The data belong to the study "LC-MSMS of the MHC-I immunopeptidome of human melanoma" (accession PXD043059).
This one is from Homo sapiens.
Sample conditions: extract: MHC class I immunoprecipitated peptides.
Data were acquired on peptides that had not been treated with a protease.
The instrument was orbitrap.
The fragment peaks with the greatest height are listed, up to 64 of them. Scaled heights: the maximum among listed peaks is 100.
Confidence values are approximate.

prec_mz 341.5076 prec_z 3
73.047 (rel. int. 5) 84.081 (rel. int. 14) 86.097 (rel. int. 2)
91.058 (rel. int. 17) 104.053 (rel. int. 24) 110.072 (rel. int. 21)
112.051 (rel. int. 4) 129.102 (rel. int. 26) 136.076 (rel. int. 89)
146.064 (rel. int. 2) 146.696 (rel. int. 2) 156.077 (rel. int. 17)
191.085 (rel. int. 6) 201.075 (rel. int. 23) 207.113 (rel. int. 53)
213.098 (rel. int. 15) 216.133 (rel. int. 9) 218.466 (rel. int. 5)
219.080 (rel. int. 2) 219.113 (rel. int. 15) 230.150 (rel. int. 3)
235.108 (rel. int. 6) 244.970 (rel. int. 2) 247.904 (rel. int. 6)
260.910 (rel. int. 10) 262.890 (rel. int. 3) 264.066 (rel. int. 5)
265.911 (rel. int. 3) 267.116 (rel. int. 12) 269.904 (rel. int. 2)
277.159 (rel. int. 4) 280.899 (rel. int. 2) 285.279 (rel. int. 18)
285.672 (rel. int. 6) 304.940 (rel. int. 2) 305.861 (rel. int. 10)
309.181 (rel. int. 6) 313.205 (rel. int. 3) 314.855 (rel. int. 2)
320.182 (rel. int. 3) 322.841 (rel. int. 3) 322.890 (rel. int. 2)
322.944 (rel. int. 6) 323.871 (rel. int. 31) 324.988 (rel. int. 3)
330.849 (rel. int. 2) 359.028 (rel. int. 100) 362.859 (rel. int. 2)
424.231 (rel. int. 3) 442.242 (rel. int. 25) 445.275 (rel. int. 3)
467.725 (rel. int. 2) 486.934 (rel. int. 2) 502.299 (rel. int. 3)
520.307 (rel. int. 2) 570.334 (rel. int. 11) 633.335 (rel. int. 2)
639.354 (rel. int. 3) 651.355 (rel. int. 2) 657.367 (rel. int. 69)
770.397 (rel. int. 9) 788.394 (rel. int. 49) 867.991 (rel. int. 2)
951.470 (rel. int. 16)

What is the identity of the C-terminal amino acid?
Histidine (H).

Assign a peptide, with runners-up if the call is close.
AYMSKTKGH (confident, 99%)

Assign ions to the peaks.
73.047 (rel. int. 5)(?) 84.081 (rel. int. 14)(Imm-K-NH3) 86.097 (rel. int. 2)(?)
91.058 (rel. int. 17)(?) 104.053 (rel. int. 24)(Imm-M) 110.072 (rel. int. 21)(Imm-H)
112.051 (rel. int. 4)(?) 129.102 (rel. int. 26)(?) 136.076 (rel. int. 89)(Imm-Y)
146.064 (rel. int. 2)(?) 146.696 (rel. int. 2)(?) 156.077 (rel. int. 17)(y1)
191.085 (rel. int. 6)(internal-MS-CO) 201.075 (rel. int. 23)(?) 207.113 (rel. int. 53)(a2)
213.098 (rel. int. 15)(y2) 216.133 (rel. int. 9)(internal-SK) 218.466 (rel. int. 5)(?)
219.080 (rel. int. 2)(internal-MS) 219.113 (rel. int. 15)(?) 230.150 (rel. int. 3)(internal-KT)
235.108 (rel. int. 6)(b2) 244.970 (rel. int. 2)(?) 247.904 (rel. int. 6)(?)
260.910 (rel. int. 10)(?) 262.890 (rel. int. 3)(?) 264.066 (rel. int. 5)(?)
265.911 (rel. int. 3)(?) 267.116 (rel. int. 12)(?) 269.904 (rel. int. 2)(?)
277.159 (rel. int. 4)(y5-NH3 2+) 280.899 (rel. int. 2)(?) 285.279 (rel. int. 18)(?)
285.672 (rel. int. 6)(y5 2+) 304.940 (rel. int. 2)(?) 305.861 (rel. int. 10)(?)
309.181 (rel. int. 6)(?) 313.205 (rel. int. 3)(?) 314.855 (rel. int. 2)(?)
320.182 (rel. int. 3)(y6-H2O 2+) 322.841 (rel. int. 3)(?) 322.890 (rel. int. 2)(?)
322.944 (rel. int. 6)(?) 323.871 (rel. int. 31)(?) 324.988 (rel. int. 3)(?)
330.849 (rel. int. 2)(?) 359.028 (rel. int. 100)(?) 362.859 (rel. int. 2)(?)
424.231 (rel. int. 3)(y4-H2O) 442.242 (rel. int. 25)(y4) 445.275 (rel. int. 3)(internal-SKTK)
467.725 (rel. int. 2)(y8-NH3 2+) 486.934 (rel. int. 2)(?) 502.299 (rel. int. 3)(?)
520.307 (rel. int. 2)(?) 570.334 (rel. int. 11)(y5) 633.335 (rel. int. 2)(?)
639.354 (rel. int. 3)(y6-H2O) 651.355 (rel. int. 2)(?) 657.367 (rel. int. 69)(y6)
770.397 (rel. int. 9)(y7-H2O) 788.394 (rel. int. 49)(?) 867.991 (rel. int. 2)(?)
951.470 (rel. int. 16)(y8)

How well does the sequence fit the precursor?
We calculate m/z 341.5078, so the error is -0.5 ppm.

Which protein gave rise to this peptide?
Chromatin target of PRMT1 protein (CHTOP, Q9Y3Y2), residues 222 to 230.